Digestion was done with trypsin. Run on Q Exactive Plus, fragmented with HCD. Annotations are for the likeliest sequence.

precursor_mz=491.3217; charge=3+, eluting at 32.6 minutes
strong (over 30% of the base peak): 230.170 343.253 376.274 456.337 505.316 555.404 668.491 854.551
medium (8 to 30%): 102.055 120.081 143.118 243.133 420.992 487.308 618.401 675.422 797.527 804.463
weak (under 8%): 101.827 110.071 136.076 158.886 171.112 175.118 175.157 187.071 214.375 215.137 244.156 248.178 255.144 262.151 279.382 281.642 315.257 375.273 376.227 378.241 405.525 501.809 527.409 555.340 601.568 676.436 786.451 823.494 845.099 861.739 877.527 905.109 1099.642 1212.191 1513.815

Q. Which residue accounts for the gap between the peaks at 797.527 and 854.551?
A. Gap 57.024: glycine (G), residue mass 57.021.

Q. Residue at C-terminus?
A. That is lysine (K).

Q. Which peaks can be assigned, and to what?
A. 376.274 -> y_1 +K[TMT6plex], 505.316 -> y_2 +E, 618.401 -> y_3 +L, 675.422 -> y_4 +G, 804.463 -> y_5 +E, 343.253 -> b_1 +[TMT6plex]-I, 456.337 -> b_2 +L, 555.404 -> b_3 +V, 668.491 -> b_4 +L, 797.527 -> b_5 +E, 854.551 -> b_6 +G, 487.308 -> y_2-H2O, 244.156 -> y_2-H2O^2+, 786.451 -> y_5-H2O, 315.257 -> a_1, 527.409 -> a_3, 143.118 -> internal-GL-CO, 171.112 -> internal-GL, 187.071 -> internal-EG, 215.137 -> internal-LE-CO, 243.133 -> internal-LE, 102.055 -> Imm-E, 230.170 -> tag ion

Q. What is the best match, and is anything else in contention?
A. [TMT6plex]-ILVLEGLEK[TMT6plex]
Conf.: 99%
Alternatives: -